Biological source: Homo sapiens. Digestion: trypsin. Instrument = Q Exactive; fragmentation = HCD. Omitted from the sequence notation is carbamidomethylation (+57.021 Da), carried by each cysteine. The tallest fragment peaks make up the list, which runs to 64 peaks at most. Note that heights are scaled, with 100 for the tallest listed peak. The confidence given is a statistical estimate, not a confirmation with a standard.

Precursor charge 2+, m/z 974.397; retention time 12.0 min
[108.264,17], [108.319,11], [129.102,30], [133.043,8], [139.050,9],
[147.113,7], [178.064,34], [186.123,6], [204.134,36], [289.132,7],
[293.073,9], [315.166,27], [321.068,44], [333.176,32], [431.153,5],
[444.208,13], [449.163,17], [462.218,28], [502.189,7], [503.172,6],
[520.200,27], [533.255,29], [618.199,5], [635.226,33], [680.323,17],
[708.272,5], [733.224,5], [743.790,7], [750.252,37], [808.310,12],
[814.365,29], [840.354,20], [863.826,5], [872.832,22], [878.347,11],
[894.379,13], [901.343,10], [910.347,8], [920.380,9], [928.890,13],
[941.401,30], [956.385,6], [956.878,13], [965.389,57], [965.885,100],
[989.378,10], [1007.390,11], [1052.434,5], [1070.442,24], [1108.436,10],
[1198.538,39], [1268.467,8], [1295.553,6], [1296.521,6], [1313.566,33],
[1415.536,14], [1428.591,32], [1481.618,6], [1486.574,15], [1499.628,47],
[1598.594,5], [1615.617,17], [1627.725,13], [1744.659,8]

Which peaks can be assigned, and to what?
147.113 = y1, 204.134 = y2, 333.176 = y3, 462.218 = y4, 533.255 = y5, 680.323 = y6, 840.354 = y7, 941.401 = y8, 1070.442 = y9, 1198.538 = y10, 1313.566 = y11, 1428.591 = y12, 1499.628 = y13, 1627.725 = y14, 814.365 = y14++, 894.379 = y15++, 321.068 = b2, 449.163 = b3, 520.200 = b4, 635.226 = b5, 750.252 = b6, 878.347 = b7, 1007.390 = b8, 1108.436 = b9, 1268.467 = b10, 1415.536 = b11, 708.272 = b11++, 1486.574 = b12, 743.790 = b12++, 1615.617 = b13, 808.310 = b13++, 1744.659 = b14, 872.832 = b14++, 901.343 = b15++, 129.102 = y1-H2O, 186.123 = y2-H2O, 315.166 = y3-H2O, 444.208 = y4-H2O, 1052.434 = y9-H2O, 1295.553 = y11-H2O, 1481.618 = y13-H2O, 431.153 = b3-H2O, 502.189 = b4-H2O, 503.172 = b4-NH3, 618.199 = b5-NH3, 733.224 = b6-NH3, 989.378 = b8-H2O, 1598.594 = b13-NH3, 863.826 = b14-H2O++, 133.043 = a1, 293.073 = a2, 965.389 = precursor-H2O++, 965.885 = precursor-NH3++, 289.132 = int(CK)

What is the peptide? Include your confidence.
- CCKADDKETCFAEEGK (prob. 99%)

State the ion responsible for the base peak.
Identity of m/z 965.885: precursor-NH3++ - the whole peptide after loss of ammonia.